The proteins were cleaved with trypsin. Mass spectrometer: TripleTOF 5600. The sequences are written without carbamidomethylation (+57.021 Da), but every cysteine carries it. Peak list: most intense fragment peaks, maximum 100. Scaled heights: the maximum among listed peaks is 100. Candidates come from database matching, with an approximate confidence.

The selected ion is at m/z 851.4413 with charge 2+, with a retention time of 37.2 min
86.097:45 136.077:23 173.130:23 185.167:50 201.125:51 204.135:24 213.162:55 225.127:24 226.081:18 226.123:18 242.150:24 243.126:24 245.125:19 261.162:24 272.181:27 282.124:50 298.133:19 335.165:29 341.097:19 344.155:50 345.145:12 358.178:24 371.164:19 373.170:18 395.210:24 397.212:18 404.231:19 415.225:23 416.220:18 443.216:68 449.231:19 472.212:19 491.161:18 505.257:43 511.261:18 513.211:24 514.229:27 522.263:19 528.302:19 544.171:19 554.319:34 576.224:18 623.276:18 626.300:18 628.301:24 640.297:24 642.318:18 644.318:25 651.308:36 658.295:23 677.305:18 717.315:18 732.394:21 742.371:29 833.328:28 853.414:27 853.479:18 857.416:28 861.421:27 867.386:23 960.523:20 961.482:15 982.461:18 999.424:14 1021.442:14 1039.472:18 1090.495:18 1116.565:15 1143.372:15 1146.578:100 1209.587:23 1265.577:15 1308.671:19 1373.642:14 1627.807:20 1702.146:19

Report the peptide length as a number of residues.
15 residues in total.

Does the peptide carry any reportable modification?
The answer is no.

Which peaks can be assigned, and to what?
{"1146.578": "y10", "443.216": "b4", "213.162": "b2", "185.167": "a2", "86.097": "imm L/I", "505.257": "y5", "742.371": "b6", "861.421": "y8", "358.178": "y7-NH3^2", "204.135": "y2", "415.225": "a4", "732.394": "y7", "960.523": "y9"}

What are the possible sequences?
* IVDDIWVENLTAEGK (99%)